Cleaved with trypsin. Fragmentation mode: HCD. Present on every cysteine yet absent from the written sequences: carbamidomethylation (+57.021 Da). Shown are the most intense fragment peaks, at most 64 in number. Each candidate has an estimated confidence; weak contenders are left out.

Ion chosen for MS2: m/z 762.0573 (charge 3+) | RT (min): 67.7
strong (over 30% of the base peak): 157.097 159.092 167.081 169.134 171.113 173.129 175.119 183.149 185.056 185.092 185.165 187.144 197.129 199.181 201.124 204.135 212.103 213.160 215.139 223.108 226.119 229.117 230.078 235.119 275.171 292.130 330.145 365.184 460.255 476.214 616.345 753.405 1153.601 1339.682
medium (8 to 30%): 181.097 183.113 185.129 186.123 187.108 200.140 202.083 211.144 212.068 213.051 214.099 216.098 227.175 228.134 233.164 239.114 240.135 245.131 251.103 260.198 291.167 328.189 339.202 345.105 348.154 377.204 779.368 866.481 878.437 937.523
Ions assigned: y2 at 204.135, y3 at 275.171, y5 at 460.255, y7 at 616.345, y8 at 753.405, y8^2 at 377.204, y9 at 866.481, y10 at 937.523, y12 at 1153.601, y13 at 1339.682, b2 at 171.113, y2-H2O at 186.123, y2-NH3 at 187.108, int. GVA at 228.134, int. PSY-H2O at 330.145, int. PSY at 348.154, int. PSYQ at 476.214, imm. W at 159.092
Peptide: LGIPSYQWWSEALHGVANAGK
Probability correct: 99%
Close rivals: -
Mods: none; Precursor mass error: +2.8 ppm; Bonds covered: 10 of 20; Observed mass: 2283.150 Da; Order taken from the database: L1-G2, I3-W8, S10-E11, G15-V16, A17-N18, G20-K21